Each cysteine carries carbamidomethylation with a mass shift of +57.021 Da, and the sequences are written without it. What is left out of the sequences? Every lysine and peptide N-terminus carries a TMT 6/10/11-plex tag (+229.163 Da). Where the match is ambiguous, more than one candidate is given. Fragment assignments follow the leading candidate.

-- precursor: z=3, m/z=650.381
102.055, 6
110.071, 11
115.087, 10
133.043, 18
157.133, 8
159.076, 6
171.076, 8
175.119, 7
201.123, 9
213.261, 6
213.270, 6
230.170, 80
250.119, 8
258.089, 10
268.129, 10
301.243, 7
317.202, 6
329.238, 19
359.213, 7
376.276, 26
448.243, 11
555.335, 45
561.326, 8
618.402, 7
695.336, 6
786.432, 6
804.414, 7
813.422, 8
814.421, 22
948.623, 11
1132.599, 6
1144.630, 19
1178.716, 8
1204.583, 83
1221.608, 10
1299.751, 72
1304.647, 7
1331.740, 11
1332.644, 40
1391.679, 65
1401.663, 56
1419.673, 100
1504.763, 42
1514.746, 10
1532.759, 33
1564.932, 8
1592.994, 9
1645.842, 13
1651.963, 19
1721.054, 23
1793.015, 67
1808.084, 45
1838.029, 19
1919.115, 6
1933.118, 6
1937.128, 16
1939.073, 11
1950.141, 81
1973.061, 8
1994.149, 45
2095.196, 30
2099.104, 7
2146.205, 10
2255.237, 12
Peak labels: 376.276 (y1 +K), 618.402 (y3 +IE), 359.213 (b1 +E), 1331.740 (b7), 102.055 (E immonium), 230.170 (intact tag)
Peptide candidates:
* ELQQMKDIEK - 85%
* other - 15%
Modified residues: only the fixed ones
Chemical formula: C77[13C]12H152N17[15N]3O25S
Bond coverage: 3 of 9
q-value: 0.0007
Order taken from the database: L2-D7, I8-E9

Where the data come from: Sample: Homo sapiens. The sample: material: esophageal biopsy; multiplexed: Barrett's esophagus, paired adjacent normal and non-Barrett's control biopsies. The proteins were cleaved with trypsin. The instrument in this experiment was Q Exactive HF-X. Multiply charged fragments may be listed at their singly charged m/z, since the data were charge-deconvoluted.